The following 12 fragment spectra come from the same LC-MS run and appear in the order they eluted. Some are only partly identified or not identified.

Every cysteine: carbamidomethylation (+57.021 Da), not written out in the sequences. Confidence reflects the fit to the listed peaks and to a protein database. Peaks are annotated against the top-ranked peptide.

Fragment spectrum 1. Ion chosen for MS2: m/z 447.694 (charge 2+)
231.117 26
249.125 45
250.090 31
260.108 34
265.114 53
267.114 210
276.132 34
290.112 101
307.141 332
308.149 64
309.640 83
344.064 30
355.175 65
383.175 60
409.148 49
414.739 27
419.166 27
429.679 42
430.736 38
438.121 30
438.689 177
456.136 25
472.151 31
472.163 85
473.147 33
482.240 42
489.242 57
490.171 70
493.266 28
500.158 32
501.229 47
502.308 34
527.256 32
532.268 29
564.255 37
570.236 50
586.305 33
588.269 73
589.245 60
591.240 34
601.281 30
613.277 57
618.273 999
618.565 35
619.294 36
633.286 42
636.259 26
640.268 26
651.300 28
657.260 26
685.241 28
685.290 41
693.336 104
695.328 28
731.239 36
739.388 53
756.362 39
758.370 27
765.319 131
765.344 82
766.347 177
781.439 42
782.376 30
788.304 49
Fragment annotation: -
Sequence: no peptide assigned

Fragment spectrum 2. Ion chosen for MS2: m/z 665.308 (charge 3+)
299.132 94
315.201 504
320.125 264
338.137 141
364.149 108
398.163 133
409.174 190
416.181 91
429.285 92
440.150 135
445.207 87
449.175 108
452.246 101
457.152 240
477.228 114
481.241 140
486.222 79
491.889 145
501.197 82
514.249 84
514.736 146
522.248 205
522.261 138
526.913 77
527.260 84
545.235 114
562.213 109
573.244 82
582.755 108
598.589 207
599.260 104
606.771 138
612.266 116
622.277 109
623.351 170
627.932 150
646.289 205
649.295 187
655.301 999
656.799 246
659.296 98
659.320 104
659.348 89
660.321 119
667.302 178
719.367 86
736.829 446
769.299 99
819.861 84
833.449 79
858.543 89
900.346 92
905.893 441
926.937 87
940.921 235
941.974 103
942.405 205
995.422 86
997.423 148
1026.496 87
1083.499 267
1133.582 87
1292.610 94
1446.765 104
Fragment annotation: 315.201 is y3 +PAK, 1026.496 is y10, 1083.499 is y11 +G, 606.771 is y12^2 +E, 655.301 is y13^2 +P, 736.829 is y14^2 +Y, 940.921 is y18^2, 522.261 is b5, 646.289 is y13-H2O^2, 667.302 is b6-H2O, 659.296 is precursor-H2O^3, 501.197 is internal SSYY
Sequence: IASSYYPEGDGDSSHLPAK [90%]

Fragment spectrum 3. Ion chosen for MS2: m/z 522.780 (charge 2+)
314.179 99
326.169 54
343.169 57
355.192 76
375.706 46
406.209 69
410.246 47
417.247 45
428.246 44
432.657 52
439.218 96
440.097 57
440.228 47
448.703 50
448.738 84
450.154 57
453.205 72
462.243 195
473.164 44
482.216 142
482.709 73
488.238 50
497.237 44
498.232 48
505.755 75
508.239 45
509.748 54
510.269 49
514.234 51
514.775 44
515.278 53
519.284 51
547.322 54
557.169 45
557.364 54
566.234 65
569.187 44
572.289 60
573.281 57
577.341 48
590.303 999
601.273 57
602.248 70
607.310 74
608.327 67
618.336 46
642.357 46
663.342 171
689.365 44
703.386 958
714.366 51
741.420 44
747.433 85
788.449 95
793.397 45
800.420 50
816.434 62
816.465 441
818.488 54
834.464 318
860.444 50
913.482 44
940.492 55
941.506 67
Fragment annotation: 462.243 is y3 +TWR, 590.303 is y4 +Q, 703.386 is y5 +I, 816.465 is y6 +I, 572.289 is y4-H2O, 573.281 is y4-NH3, 913.482 is y7-NH3, 314.179 is a3
Sequence: NNIIQTWR [75%]

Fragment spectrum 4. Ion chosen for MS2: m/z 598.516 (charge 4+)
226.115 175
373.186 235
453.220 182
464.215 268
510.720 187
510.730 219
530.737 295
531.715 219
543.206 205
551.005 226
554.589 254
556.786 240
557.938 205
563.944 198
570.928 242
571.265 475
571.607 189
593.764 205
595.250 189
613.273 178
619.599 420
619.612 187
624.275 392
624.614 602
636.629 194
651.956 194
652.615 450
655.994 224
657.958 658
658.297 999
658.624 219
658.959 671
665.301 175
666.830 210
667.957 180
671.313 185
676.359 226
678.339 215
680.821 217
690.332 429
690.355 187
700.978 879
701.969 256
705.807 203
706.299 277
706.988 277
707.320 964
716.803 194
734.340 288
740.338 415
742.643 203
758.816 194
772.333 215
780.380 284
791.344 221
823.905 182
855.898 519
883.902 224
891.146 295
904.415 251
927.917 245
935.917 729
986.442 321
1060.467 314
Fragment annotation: -
Sequence: unassigned

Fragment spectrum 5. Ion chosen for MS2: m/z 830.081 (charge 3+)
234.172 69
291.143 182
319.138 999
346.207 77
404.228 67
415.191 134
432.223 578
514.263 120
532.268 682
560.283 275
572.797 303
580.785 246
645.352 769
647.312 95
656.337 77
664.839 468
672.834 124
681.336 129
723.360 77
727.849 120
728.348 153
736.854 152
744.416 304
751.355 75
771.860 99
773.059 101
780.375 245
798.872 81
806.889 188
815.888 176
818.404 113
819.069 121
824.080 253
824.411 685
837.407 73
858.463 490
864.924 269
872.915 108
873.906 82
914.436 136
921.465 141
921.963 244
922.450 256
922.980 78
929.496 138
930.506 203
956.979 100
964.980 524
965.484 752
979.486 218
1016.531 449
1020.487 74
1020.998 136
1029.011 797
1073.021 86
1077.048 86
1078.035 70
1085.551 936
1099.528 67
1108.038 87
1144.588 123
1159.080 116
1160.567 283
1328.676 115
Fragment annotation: 346.207 is y3 +AQK, 532.268 is y5 +GE, 645.352 is y6 +L, 744.416 is y7 +V, 858.463 is y8 +N, 929.496 is y9 +A, 1016.531 is y10 +S, 1144.588 is y11 +Q, 572.797 is y11^2, 1328.676 is y13 +PS, 664.839 is y13^2, 864.924 is y16^2 +K[Acetyl]DD, 921.465 is y17^2 +L, 964.980 is y18^2 +S, 1029.011 is y19^2 +Q, 1085.551 is y20^2 +I, 1159.080 is y21^2 +F, 773.059 is y21^3, 319.138 is b3 +NGF, 432.223 is b4 +I, 560.283 is b5 +Q, 647.312 is b6 +S, 930.506 is b8 +LK[Acetyl], 1160.567 is b10 +DD, 580.785 is b10^2, 672.834 is b12^2 +PS, 736.854 is b13^2 +Q, 780.375 is b14^2 +S, 815.888 is b15^2 +A, 872.915 is b16^2 +N, 922.450 is b17^2 +V, 514.263 is y5-H2O, 656.337 is y13-NH3^2, 1020.487 is y19-NH3^2, 1077.048 is y20-NH3^2, 415.191 is b4-NH3, 727.849 is b13-H2O^2, 728.348 is b13-NH3^2, 771.860 is b14-NH3^2, 806.889 is b15-H2O^2, 291.143 is a3, 404.228 is a4, 824.080 is precursor-H2O^3, 824.411 is precursor-NH3^3, 921.963 is y17^2 isotope, 965.484 is y18^2 isotope
Sequence: NGFIQSLK[Acetyl]DDPSQSANVLGEAQK [99%]

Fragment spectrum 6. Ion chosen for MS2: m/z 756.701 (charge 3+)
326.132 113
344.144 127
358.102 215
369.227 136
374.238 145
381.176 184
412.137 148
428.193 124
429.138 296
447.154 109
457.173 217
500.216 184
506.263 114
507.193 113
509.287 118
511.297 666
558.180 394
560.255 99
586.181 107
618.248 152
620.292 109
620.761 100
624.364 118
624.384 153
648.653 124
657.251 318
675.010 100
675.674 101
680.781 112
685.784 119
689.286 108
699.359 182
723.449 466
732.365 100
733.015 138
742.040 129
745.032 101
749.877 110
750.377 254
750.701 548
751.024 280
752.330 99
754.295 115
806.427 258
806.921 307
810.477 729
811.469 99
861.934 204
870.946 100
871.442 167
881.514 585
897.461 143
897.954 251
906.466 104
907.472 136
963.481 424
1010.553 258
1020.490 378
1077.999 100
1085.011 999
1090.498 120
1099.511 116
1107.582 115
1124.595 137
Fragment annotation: -
Sequence: unknown

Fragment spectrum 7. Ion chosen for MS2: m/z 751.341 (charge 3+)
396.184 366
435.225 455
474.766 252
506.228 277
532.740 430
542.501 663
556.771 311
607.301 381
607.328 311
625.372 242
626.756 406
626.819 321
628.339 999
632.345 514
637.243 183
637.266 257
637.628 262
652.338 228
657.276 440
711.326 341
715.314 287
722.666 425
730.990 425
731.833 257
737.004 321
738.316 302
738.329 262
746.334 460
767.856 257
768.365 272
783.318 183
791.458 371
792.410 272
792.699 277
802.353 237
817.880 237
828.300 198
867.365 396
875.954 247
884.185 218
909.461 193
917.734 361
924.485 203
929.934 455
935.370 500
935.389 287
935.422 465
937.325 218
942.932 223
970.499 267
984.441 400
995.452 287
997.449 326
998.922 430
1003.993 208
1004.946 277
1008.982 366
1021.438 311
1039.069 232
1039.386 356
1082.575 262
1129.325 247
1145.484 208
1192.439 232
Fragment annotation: -
Sequence: unassigned

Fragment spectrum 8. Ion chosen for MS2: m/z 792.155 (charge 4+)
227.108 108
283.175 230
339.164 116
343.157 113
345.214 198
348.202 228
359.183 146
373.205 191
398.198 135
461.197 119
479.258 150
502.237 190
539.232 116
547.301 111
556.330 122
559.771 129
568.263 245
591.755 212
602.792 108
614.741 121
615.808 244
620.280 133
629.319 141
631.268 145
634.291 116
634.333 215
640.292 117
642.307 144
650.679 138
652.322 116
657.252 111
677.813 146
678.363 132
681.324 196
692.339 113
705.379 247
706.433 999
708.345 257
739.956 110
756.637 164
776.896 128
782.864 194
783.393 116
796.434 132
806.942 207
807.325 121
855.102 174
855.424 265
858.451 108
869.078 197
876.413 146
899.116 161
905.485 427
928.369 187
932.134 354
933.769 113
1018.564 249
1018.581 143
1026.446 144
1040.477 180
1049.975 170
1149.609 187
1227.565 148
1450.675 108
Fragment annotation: -
Sequence: unidentified

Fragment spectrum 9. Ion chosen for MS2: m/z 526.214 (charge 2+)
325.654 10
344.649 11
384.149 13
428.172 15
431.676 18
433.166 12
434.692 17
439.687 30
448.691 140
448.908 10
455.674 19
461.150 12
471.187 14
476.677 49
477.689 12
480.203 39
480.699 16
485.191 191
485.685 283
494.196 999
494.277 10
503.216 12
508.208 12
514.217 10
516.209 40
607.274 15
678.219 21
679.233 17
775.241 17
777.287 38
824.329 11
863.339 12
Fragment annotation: -
Sequence: not identified

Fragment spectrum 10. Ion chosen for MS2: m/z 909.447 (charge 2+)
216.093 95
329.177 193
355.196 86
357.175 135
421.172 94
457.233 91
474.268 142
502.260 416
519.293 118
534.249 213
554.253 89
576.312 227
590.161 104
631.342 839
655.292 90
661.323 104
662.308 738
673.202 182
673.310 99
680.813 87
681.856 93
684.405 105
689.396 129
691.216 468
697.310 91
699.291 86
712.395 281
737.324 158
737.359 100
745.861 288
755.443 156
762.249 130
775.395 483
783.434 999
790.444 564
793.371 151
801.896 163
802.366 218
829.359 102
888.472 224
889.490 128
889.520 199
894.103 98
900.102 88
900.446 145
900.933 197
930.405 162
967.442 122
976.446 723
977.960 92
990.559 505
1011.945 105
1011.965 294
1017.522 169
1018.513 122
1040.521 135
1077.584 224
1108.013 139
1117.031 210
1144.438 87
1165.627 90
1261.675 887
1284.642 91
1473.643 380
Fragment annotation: -
Sequence: no confident match

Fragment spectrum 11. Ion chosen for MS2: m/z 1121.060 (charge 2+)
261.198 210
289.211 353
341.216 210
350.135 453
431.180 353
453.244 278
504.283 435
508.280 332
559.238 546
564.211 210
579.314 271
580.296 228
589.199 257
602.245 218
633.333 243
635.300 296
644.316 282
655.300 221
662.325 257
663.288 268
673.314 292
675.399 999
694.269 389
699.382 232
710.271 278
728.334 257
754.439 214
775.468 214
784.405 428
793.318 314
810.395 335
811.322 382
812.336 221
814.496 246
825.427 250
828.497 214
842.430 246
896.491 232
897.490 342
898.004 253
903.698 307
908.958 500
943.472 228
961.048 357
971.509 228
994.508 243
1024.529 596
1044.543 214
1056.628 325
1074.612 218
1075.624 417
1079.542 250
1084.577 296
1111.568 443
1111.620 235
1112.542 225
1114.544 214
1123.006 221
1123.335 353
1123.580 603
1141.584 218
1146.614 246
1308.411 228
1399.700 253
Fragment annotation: 508.280 is y4, 579.314 is y5 +A, 1399.700 is y12, 431.180 is b4, 559.238 is b5 +Q, 842.430 is b7 +LK[Acetyl], 943.472 is b8 +T, 655.300 is b6-NH3, 1024.529 is b9-H2O, 1112.542 is precursor-NH3^2
Sequence: ATEEQLK[Acetyl]TVMENFVAFVDK [70%]

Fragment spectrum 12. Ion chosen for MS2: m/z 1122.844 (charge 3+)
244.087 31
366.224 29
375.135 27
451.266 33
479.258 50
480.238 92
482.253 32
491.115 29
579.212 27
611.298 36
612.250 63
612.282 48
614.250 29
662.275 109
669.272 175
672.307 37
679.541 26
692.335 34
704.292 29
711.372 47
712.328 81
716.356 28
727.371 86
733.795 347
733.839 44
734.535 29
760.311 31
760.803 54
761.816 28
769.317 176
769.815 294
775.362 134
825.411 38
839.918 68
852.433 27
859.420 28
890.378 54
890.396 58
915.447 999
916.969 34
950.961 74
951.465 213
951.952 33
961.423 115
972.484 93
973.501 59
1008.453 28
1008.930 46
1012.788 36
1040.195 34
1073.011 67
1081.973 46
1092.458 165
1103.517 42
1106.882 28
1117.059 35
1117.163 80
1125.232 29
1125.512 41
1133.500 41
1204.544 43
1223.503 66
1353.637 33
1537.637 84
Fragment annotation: 480.238 is y4, 712.328 is y6 +TM, 825.411 is y7 +L, 972.484 is y8 +F, 1103.517 is y9 +M, 915.447 is y16^2, 950.961 is y17^2 +A, 662.275 is b6, 775.362 is b7 +L, 890.396 is b8 +D, 961.423 is b9 +A, 1092.458 is b10 +M, 1223.503 is b11 +M, 1537.637 is b14 +NEA, 1117.163 is precursor-NH3^3, 479.258 is internal PGPIN
Sequence: NPTDAYLDAMMNEAPGPINFTMFLTMFGEK [70%]; alternatively PNTDAYLDAMMNEAPGPINFTMFLTMFGEK [20%]
Two adjacent residues could be the other way round.

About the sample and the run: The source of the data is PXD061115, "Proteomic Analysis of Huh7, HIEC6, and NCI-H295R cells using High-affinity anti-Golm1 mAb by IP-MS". Biological source: Homo sapiens. Recorded for this sample: strain: NCI-H295R; treatment: control IgG pull-down; extract: immunoprecipitation. The digestion used trypsin. Note that the instrument was Bruker Daltonics timsTOF series.